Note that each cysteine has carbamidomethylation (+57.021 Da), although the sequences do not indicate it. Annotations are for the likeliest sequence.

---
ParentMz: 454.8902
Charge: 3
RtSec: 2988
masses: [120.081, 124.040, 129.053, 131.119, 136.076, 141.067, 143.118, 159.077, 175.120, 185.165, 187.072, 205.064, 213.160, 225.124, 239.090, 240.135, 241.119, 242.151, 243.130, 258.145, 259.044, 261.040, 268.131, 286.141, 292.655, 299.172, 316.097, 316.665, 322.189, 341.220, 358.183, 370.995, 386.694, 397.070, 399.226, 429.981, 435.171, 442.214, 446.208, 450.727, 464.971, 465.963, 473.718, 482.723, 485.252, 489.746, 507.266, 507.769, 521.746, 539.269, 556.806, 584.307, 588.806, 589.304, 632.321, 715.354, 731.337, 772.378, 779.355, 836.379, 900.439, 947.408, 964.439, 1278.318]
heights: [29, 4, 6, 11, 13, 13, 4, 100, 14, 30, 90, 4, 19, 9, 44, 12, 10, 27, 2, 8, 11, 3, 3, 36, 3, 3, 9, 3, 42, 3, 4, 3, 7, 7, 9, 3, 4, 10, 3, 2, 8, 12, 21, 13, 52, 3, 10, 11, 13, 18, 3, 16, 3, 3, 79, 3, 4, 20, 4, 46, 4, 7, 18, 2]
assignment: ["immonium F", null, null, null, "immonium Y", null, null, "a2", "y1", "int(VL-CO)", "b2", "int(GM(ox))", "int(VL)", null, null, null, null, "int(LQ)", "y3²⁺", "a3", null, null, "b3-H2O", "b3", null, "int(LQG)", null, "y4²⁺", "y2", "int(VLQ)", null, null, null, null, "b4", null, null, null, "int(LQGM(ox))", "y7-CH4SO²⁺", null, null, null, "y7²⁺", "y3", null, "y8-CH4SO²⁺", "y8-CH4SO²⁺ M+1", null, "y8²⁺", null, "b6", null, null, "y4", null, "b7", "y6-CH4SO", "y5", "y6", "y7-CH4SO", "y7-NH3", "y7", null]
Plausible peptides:
- DAVLQGM(ox)FYFR	near certain, 99%
Modified residues: oxidation on M7 | Elemental formula: C63H91N15O17S | Calculated monoisotopic mass: 1361.6438 Da | Cleavages seen: 9 of 10 | Protein: Glutamate--cysteine ligase catalytic subunit (GCLC, P48506) | Species: Homo sapiens

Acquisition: Organism of origin: Homo sapiens. Digested with trypsin. Ions fragmented via HCD.